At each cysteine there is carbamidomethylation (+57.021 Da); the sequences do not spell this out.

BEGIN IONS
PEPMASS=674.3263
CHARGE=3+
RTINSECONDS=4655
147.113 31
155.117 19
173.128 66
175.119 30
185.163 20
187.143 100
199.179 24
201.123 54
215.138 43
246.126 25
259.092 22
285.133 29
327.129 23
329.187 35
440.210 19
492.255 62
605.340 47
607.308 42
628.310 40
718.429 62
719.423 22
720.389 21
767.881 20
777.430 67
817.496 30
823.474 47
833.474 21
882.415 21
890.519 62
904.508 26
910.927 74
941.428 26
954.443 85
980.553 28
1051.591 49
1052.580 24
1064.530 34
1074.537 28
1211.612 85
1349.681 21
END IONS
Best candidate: LSGGGDWHCAYVLLYGPR
Reliability: 0.99
Modifications: only the fixed ones
Theoretical neutral mass: 2019.9625 Da
Precursor mass error: -2.7 ppm
Precursor neutral mass: 2019.957 Da
Order taken from the database: G4-D6, W7-H8, Y15-P17
Peak labels:
175.119 → y1
492.255 → y4
605.340 → y5
718.429 → y6
817.496 → y7
980.553 → y8
1051.591 → y9
1211.612 → y10
767.881 → y12++
882.415 → y15++
910.927 → y16++
954.443 → y17++
201.123 → b2
173.128 → a2

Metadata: Organism(s): Nasonia vitripennis. Protein digestion was performed with trypsin. Instrument used: Q Exactive HF.